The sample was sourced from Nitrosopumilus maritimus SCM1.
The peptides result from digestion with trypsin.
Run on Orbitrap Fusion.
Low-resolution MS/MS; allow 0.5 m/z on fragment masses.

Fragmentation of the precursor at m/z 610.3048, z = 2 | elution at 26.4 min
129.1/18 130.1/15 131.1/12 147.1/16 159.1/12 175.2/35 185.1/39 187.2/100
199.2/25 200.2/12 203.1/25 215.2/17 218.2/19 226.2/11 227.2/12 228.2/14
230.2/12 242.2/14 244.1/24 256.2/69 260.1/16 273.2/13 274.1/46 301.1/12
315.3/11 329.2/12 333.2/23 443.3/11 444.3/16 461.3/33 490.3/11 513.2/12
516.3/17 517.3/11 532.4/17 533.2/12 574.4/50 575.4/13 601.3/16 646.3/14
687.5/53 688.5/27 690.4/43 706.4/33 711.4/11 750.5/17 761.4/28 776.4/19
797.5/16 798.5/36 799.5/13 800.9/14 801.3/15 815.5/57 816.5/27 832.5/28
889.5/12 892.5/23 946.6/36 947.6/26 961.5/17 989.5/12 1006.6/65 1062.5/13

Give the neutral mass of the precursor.
Taking the proton mass 1.00728 off the m/z and then multiplying by 2 gives 1218.595 Da.

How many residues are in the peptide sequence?
A total of 11 residues.

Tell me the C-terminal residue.
That is lysine (K).

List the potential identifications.
DSAMQLIQDAK, probability 99%

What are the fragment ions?
m/z 129.1: y1-H2O
m/z 147.1: y1
m/z 175.2: a2
m/z 185.1: b2-H2O
m/z 203.1: b2
m/z 218.2: y2
m/z 256.2: b3-H2O
m/z 274.1: b3
m/z 315.3: y3-H2O
m/z 333.2: y3
m/z 443.3: y4-H2O
m/z 444.3: y4-NH3
m/z 461.3: y4
m/z 574.4: y5
m/z 575.4: y5 iso1
m/z 601.3: precursor-H2O^2
m/z 646.3: b6
m/z 687.5: y6
m/z 688.5: y6 iso1
m/z 797.5: y7-H2O
m/z 798.5: y7-NH3
m/z 799.5: y7-NH3 iso1
m/z 815.5: y7
m/z 816.5: y7 iso1
m/z 946.6: y8
m/z 947.6: y8 iso1

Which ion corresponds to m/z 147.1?
Assignment for m/z 147.1: y1, i.e. the last residue (K), charge 1+.

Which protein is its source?
3-methyl-2-oxobutanoate hydroxymethyltransferase (panB, A9A2T9), residues 158 to 168.

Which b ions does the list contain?
b2, b3 and b6.

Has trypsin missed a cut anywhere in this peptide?
Missed cleavages: none.